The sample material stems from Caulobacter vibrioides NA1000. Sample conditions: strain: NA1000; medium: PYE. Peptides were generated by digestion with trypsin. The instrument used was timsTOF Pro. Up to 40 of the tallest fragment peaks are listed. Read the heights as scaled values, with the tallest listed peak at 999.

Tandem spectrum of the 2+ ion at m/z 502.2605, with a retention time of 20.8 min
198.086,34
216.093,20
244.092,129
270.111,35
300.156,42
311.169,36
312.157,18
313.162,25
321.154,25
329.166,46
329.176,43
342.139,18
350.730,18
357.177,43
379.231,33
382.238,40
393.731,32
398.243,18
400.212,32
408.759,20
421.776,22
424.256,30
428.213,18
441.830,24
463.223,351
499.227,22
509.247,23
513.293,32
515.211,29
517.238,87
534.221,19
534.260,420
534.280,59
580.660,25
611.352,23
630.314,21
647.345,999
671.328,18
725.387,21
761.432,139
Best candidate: GDALLASNSR
Probability: 85%
Also possible: none
PTMs: none; Elemental formula: C40H70N14O16; Calculated monoisotopic mass: 1002.5094 Da; Precursor mass error: -3.0 ppm; Matched intensity: 68%; Bonds covered: 4 of 9; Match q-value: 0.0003; Protein match: Oxidoreductase (CCNA_01178, A0A0H3C6N8); Residues: 45-54; Species: Caulobacter vibrioides; Precursor neutral mass: 1002.506 Da; Cleavage: one end was not made by the enzyme; Residues whose order the peaks leave open: G1-A3, S7-R10
Annotated peaks:
244.092,b3
300.156,internal DAL
357.177,b4
463.223,y4
517.238,y5-NH3
534.260,y5
630.314,y6-NH3
647.345,y6